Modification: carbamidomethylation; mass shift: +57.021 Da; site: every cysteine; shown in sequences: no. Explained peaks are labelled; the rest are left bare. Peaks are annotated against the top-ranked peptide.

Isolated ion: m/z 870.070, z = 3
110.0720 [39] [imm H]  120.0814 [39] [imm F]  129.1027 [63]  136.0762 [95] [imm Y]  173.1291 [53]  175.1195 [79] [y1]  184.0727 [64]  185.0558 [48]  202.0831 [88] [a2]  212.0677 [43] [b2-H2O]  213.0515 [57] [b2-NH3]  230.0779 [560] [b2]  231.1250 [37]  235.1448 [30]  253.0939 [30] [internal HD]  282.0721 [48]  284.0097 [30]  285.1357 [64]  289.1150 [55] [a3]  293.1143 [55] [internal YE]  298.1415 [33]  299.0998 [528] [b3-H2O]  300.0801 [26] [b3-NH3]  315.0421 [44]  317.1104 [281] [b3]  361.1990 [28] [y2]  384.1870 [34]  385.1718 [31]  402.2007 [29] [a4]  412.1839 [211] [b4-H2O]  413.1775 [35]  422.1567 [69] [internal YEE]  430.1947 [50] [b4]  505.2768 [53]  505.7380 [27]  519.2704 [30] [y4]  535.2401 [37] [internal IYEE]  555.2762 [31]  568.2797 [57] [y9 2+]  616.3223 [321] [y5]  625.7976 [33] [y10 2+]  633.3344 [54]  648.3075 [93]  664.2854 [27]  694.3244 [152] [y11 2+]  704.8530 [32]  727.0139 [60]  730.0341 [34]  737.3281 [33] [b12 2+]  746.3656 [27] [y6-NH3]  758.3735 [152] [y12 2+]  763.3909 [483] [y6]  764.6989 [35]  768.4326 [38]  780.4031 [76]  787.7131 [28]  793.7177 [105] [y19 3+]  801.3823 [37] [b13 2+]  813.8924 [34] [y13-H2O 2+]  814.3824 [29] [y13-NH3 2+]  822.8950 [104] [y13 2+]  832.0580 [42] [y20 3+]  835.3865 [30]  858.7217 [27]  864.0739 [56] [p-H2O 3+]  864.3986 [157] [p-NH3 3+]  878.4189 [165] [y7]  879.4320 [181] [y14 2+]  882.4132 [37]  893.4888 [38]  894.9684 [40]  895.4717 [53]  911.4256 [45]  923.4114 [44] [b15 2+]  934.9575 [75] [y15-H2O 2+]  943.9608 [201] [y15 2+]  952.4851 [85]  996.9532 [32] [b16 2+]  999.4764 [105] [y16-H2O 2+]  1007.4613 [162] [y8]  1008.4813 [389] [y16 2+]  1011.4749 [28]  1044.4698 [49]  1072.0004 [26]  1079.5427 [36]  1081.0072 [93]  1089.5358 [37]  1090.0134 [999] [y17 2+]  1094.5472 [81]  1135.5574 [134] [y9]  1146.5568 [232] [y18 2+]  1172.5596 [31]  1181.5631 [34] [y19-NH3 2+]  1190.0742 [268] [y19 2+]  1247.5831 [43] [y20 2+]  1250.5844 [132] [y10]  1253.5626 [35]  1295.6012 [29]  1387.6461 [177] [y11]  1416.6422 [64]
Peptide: NDSIYEELQ(deam)KHDKEDFPASWR
Conf.: firm, 99%
PTMs: deamidation on Q9
Protein's organism: Homo sapiens
Measured neutral mass: 2607.188 Da

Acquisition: Sample from Homo sapiens. Proteolysis: trypsin. Method used for fragmentation: HCD.